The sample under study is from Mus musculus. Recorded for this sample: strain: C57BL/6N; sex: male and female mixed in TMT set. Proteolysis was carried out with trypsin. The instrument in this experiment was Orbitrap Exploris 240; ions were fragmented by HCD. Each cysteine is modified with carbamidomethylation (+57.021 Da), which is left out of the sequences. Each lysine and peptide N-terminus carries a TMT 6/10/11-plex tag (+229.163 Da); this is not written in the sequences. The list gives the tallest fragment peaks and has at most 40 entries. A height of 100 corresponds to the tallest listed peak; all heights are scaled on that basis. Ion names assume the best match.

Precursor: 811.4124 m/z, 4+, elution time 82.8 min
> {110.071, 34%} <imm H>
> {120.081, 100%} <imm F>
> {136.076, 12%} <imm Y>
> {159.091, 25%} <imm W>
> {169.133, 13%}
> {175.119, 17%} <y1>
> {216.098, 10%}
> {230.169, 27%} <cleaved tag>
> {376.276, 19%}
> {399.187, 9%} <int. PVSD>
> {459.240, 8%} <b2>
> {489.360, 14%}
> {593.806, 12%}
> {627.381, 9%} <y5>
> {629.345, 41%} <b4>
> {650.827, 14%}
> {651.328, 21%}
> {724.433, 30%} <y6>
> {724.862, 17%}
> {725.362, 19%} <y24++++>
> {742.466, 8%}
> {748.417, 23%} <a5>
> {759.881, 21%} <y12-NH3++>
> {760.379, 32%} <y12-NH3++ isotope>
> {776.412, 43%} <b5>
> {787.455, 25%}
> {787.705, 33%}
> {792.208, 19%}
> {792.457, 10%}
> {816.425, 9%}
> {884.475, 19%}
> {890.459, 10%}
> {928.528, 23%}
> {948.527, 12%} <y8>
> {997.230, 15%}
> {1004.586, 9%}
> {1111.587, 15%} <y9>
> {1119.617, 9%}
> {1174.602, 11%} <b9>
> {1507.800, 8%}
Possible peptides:
1. DNLGFPVSDWLFSTWHYSHPPLLER, probability 90%
Mass error: +0.5 ppm
Intensity explained: 61%
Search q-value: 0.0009
Source protein: CAAX prenyl protease 1 homolog (Zmpste24, Q80W54)
Location: 441-465
Residues whose order the peaks leave open: L3-G4, P6-D9, W10-H16, S18-H19, P21-E24